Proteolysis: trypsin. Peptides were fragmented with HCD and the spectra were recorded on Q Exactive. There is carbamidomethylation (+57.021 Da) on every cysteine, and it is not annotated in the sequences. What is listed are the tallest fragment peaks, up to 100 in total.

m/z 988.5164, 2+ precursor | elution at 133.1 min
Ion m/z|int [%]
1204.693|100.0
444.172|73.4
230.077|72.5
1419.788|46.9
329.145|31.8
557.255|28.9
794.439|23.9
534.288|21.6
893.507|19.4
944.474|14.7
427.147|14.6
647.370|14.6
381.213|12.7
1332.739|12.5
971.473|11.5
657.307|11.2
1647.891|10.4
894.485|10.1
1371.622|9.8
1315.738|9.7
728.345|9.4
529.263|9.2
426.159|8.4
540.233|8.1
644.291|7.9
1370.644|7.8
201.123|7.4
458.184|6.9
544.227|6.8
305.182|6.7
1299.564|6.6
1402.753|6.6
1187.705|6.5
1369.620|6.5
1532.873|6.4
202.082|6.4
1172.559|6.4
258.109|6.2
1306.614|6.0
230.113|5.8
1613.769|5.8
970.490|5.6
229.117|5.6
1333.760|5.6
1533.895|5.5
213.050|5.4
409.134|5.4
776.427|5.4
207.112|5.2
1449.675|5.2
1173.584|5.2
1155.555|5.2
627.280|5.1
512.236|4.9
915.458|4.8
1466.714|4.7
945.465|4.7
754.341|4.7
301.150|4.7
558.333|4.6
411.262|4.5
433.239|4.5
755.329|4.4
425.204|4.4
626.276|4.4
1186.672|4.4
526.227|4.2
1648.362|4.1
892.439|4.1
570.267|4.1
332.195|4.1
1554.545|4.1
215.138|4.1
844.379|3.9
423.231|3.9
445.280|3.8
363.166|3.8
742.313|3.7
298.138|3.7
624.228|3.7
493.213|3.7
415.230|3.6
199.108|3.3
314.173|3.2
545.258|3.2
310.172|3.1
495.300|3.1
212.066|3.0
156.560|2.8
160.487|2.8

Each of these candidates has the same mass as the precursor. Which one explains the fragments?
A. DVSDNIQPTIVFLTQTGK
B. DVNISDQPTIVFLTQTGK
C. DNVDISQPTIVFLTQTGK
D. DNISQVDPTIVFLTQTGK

Candidate C, DNVDISQPTIVFLTQTGK. b and y ions with a match: 9 for A, 12 for B, 16 for C and 8 for D.

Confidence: firm
Interpreted peaks: 305.182: y3 +TGK | 433.239: y4 +Q | 534.288: y5 +T | 647.370: y6 +L | 794.439: y7 +F | 893.507: y8 +V | 1204.693: y11 +PTI | 1332.739: y12 +Q | 1419.788: y13 +S | 1532.873: y14 +I | 1647.891: y15 +D | 230.077: b2 +DN | 329.145: b3 +V | 444.172: b4 +D | 557.255: b5 +I | 644.291: b6 +S | 415.230: y4-H2O | 776.427: y7-H2O | 1186.672: y11-H2O | 1402.753: y13-NH3 | 212.066: b2-H2O | 213.050: b2-NH3 | 426.159: b4-H2O | 427.147: b4-NH3 | 540.233: b5-NH3 | 626.276: b6-H2O | 754.341: b7-H2O | 202.082: a2 | 301.150: a3 | 529.263: a5 | 199.108: PT internal | 201.123: IS internal | 215.138: TI internal | 229.117: DI internal | 230.113: TQ internal | 411.262: PTIV internal